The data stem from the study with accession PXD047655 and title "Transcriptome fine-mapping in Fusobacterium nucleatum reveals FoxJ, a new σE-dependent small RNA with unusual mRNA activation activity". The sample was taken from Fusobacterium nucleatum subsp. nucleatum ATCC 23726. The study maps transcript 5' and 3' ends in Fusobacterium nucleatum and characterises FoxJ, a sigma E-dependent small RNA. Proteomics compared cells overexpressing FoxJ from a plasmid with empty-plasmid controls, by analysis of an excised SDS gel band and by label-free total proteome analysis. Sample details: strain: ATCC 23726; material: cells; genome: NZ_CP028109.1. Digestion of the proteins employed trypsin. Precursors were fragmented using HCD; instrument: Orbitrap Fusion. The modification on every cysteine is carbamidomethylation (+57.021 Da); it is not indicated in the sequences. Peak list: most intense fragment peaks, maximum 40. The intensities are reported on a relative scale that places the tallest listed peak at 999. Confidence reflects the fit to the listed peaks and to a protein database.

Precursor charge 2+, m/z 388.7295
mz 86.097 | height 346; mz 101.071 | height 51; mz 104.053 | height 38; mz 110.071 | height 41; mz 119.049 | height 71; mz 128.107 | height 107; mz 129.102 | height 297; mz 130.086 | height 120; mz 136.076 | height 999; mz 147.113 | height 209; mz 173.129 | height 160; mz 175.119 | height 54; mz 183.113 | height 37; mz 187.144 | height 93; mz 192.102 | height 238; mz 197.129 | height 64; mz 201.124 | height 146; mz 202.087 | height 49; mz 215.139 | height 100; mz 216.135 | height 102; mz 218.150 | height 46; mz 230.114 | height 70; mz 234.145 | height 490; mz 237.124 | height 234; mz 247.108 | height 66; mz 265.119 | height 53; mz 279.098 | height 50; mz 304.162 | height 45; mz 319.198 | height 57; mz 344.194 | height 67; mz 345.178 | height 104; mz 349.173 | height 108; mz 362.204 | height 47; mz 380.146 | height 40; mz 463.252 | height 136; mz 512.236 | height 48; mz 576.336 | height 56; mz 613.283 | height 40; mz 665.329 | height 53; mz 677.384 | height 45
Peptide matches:
  VTLTQSK, probability 99%
Elemental formula: C33H61N9O12
Error: +0.6 ppm
Bond coverage: 6 of 6
Observed mass: 775.444 Da
Stretches of unproven order: none
What each peak is: 147.113 y1, 234.145 y2, 362.204 y3, 463.252 y4, 576.336 y5, 677.384 y6, 201.124 b2, 129.102 y1-H2O, 130.086 y1-NH3, 216.135 y2-H2O, 344.194 y3-H2O, 345.178 y3-NH3, 183.113 b2-H2O, 173.129 a2, 86.097 imm(L/I), 101.071 imm(Q)